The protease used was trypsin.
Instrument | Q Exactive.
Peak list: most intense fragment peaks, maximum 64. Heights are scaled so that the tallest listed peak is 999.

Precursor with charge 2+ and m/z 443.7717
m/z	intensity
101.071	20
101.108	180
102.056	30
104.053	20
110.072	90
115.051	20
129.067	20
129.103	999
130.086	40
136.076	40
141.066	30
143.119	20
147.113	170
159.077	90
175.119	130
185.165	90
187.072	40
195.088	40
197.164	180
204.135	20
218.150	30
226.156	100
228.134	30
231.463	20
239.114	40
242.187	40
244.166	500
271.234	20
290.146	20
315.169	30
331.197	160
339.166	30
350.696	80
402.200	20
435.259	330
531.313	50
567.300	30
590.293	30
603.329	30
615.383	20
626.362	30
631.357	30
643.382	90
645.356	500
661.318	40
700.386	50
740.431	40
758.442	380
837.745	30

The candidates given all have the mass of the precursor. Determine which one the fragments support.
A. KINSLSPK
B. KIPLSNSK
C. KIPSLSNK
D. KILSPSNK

Answer: A, KINSLSPK.

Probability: 0.99
Peak labels: 101.108 = a1, 129.103 = y1-H2O, 130.086 = y1-NH3, 147.113 = y1, 226.156 = y2-H2O, 228.134 = int. IN, 242.187 = b2, 244.166 = y2, 315.169 = int. INS, 331.197 = y3, 402.200 = int. NSLS, 435.259 = precursor-NH3++, 531.313 = y5, 615.383 = a6, 643.382 = b6, 645.356 = y6, 740.431 = b7, 758.442 = y7